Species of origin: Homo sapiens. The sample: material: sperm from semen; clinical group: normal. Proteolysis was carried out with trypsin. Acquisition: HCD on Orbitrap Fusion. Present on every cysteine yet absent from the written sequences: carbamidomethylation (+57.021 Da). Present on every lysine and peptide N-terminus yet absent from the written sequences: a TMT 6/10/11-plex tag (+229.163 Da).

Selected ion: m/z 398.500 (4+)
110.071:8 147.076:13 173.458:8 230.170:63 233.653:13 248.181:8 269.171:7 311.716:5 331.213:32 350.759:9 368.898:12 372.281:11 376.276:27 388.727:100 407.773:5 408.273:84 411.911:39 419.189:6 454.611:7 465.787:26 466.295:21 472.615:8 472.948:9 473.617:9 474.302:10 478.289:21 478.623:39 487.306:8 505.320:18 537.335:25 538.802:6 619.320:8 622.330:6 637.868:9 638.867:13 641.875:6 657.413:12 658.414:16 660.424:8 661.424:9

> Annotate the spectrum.
whole tag	230.170
y(3)²⁺	331.213
b(2)²⁺	350.759
y(1)	376.276
y(4)²⁺	388.727
b(3)²⁺	408.273
b(4)²⁺	465.787
y(2)-H2O	487.306
y(2)	505.320
y(3)	661.424

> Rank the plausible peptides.
LKDDREK 0.99

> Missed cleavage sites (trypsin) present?
2 found, after K2 and R5.

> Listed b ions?
b2, b3 and b4.